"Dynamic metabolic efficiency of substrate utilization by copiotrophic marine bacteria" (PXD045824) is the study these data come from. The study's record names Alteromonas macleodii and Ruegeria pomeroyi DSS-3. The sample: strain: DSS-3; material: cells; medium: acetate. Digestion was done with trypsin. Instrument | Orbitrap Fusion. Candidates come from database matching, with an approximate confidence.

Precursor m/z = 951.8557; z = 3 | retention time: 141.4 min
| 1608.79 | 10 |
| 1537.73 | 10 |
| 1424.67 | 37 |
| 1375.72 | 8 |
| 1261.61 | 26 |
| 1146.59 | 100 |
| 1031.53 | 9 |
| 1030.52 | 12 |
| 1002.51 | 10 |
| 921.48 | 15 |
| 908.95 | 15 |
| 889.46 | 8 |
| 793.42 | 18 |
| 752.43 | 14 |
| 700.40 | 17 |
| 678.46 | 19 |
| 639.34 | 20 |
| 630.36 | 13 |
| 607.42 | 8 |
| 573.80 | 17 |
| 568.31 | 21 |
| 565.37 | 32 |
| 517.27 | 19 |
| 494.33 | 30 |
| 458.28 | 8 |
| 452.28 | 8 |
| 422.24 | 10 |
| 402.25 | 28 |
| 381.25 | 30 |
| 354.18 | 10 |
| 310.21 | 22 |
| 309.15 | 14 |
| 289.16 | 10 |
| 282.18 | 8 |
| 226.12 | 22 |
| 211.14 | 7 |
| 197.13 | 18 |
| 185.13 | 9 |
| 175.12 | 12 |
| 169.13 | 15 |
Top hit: LAPVLALPGATLQAIYDPQQYIDLNR [0.50]; LAPVLALPGATLQALYDPQQYIDLNR [0.50]
Leucine and isoleucine cannot be told apart here.
Observed mass: 2852.545 Da
Peak annotations for the leading candidate: 169.13 -> internal PV-CO | 175.12 -> y1 | 185.13 -> b2 | 197.13 -> internal PV | 211.14 -> internal LP | 226.12 -> internal PQ | 282.18 -> b3 | 289.16 -> y2 | 310.21 -> internal PVL | 354.18 -> internal PQQ | 381.25 -> b4 | 402.25 -> y3 | 494.33 -> b5 | 517.27 -> y4 | 565.37 -> b6 | 568.31 -> internal PGATLQ | 573.80 -> y9 2+ | 630.36 -> y5 | 678.46 -> b7 | 793.42 -> y6 | 921.48 -> y7 | 1002.51 -> y17-H2O 2+ | 1031.53 -> y8-H2O | 1146.59 -> y9 | 1261.61 -> y10 | 1424.67 -> y11 | 1608.79 -> y13